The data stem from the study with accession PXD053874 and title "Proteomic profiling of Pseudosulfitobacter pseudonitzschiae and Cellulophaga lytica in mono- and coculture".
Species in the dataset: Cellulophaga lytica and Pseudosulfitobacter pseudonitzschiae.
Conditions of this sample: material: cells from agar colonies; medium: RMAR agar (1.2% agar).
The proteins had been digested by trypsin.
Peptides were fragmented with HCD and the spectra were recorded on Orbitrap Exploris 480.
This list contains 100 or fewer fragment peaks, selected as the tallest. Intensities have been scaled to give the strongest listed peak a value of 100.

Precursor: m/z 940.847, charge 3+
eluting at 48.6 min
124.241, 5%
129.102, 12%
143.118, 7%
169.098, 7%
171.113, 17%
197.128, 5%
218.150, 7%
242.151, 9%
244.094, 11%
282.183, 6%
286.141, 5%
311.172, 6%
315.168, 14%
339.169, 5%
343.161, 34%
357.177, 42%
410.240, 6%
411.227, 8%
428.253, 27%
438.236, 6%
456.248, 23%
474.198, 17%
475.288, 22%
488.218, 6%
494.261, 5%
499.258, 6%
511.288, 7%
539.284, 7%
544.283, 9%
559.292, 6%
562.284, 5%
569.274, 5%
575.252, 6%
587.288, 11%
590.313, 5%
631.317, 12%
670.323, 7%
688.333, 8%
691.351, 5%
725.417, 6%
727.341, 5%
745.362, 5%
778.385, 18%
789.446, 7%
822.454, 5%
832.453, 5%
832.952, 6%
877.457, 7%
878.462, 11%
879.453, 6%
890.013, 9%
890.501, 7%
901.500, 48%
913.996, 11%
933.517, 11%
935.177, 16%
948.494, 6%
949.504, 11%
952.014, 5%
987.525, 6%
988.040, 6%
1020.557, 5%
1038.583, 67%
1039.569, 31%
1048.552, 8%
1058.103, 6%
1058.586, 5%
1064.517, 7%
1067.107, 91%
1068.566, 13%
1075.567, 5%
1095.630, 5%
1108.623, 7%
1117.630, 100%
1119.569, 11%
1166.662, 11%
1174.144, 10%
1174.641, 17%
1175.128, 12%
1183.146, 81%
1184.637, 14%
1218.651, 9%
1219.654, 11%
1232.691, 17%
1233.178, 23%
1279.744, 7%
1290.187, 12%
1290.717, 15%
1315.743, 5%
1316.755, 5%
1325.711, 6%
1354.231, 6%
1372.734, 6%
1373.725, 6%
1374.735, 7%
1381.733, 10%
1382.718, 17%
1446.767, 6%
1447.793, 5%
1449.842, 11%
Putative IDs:
#1 IGADVMTGPLSSIEGLLKHPLTDSGLAK (prob. 99%)
Modifications: none | Molecular formula: C124H210N32O40S | Calculated mass: 2819.5103 Da | Backbone bonds with an ion: 18 of 27 | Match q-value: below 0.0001 | Protein match: Probable transaldolase (tal, F0R9Y7) | Protein's organism: Cellulophaga lytica | Measured neutral mass: 2819.519 Da | Stretches of unproven order: P9-L10, S12-E14, G15-L16, K18-H19, P20-L21, S24-L26, A27-K28
Explained peaks:
mz,ion
218.150,y2+ +AK
475.288,y5+ +SGL
590.313,y6+ +D
691.351,y7+ +T
901.500,y9+ +PL
1166.662,y11+ +KH
1279.744,y12+ +L
1449.842,y14+ +GL
725.417,y14++
890.013,y17++ +SIE
933.517,y18++ +S
1038.583,y20++ +PL
1067.107,y21++ +G
1117.630,y22++ +T
1183.146,y23++ +M
1232.691,y24++ +V
1290.187,y25++ +D
1325.711,y26++ +A
1354.231,y27++ +G
171.113,b2+ +IG
242.151,b3+ +A
357.177,b4+ +D
456.248,b5+ +V
587.288,b6+ +M
688.333,b7+ +T
745.362,b8+ +G
129.102,y1-H2O+
1020.557,y10-H2O+
1058.103,y21-H2O++
1058.586,y21-NH3++
1108.623,y22-H2O++
1174.144,y23-H2O++
1174.641,y23-NH3++
339.169,b4-H2O+
438.236,b5-H2O+
569.274,b6-H2O+
670.323,b7-H2O+
727.341,b8-H2O+
952.014,b19-NH3++
143.118,a2+
428.253,a5+
559.292,a6+
935.177,parent-NH3+++
244.094,int. GAD
286.141,int. ADV
343.161,int. GADV
Likely interfering peptide: GINDAYLVASALKEPVIDAVFSSPANR (3+), giving y5+ 544.283, y6+ 631.317, y7+ 778.385, y8+ 877.457, y9+ 948.494, y13+ 1372.734